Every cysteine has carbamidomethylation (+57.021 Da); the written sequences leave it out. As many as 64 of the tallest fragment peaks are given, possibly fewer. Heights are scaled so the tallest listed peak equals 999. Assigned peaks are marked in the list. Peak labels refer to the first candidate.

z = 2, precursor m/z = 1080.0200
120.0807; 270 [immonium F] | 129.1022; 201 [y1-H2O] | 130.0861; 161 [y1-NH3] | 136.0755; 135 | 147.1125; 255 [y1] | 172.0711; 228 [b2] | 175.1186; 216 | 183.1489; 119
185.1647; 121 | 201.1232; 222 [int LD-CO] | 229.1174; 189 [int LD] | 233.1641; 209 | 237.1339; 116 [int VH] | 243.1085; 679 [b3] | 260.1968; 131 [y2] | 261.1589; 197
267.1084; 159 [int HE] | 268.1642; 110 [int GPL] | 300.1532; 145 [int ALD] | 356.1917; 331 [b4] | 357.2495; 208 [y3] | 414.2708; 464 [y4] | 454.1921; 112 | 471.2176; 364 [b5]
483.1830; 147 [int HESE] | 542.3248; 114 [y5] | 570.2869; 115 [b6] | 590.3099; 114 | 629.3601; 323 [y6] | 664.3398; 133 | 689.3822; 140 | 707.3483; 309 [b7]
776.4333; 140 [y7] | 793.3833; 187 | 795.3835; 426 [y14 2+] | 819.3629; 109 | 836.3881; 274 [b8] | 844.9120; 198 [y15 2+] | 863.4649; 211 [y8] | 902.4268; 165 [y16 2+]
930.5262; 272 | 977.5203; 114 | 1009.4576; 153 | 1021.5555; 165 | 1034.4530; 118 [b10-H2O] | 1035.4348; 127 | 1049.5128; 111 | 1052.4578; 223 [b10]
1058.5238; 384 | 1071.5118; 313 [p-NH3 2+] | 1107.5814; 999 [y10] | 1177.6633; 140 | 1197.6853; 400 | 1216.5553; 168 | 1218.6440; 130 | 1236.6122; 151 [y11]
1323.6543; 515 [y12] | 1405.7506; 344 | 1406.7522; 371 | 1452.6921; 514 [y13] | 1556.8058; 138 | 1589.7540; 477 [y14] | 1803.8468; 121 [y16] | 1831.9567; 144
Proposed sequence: (+43.01)-GAALDVHESEPFSFSQGPLK
Posterior probability: 0.99
Precursor mass error: -3.5 ppm
Intensity explained: 67%
Bonds covered: 17 of 19
Protein: C-terminal-binding protein 1 (CTBP1, Q13363)
Location: 286-305
Neutral mass: 2158.025 Da
Order not fixed by the main ion series: G1-A2, P11-F12

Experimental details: The sample is from Homo sapiens. Proteins were proteolysed with trypsin. Note that fragmentation was by HCD.